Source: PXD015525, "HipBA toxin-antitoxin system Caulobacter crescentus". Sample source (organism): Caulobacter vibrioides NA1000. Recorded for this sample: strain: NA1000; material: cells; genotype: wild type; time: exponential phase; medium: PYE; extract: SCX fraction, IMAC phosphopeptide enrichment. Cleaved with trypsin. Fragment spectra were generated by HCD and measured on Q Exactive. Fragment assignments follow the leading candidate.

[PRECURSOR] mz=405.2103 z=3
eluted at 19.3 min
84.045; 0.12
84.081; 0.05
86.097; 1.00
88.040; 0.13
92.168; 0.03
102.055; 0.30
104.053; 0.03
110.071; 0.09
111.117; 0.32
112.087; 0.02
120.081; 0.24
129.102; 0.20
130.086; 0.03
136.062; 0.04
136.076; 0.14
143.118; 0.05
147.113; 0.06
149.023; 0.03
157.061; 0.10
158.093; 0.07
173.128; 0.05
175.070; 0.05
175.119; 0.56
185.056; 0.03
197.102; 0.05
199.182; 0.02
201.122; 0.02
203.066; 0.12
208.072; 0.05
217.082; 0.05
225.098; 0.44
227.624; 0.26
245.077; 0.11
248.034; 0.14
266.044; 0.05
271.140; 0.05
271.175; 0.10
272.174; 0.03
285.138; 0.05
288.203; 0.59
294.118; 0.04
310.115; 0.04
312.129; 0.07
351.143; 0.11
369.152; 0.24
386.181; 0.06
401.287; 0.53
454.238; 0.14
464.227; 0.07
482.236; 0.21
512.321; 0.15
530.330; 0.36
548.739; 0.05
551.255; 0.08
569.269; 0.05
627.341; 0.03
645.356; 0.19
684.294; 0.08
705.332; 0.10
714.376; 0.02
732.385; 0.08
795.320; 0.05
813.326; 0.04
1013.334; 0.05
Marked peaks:
86.097  Imm-L/I
288.203  y2
175.119  y1
401.287  y3
225.098  b2
530.330  y4
102.055  Imm-E
369.152  b4
482.236  b5
645.356  y5
512.321  y4-H2O
454.238  a5
88.040  Imm-D
203.066  int SD
84.045  Imm-E-H2O
351.143  b4-H2O
245.077  int DE
271.175  y2-NH3
110.071  Imm-H
732.385  y6
684.294  b7
551.255  b6-H2O
464.227  b5-H2O
158.093  y1-NH3
312.129  b3
217.082  int DE-CO
197.102  a2
175.070  int SD-CO
173.128  int IS-CO
795.320  b8-H2O
569.269  b6
285.138  b6 2+
294.118  b3-H2O
185.056  int SD-H2O
627.341  y5-H2O
112.087  Imm-R-NH3
714.376  y6-H2O
201.122  int IS
Best match: SHSGISDELLR (99%)
Mods: none
Elemental formula: C50H84N16O19
Mass error: -0.7 ppm
Share of listed intensity explained: 74%
Cleavages seen: 9 of 10
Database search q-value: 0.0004
Protein: 6,7-dimethyl-8-ribityllumazine synthase 2 (ribH2, Q9A8J4)
Protein positions: 15-25
Organism: Caulobacter vibrioides
Neutral mass: 1212.609 Da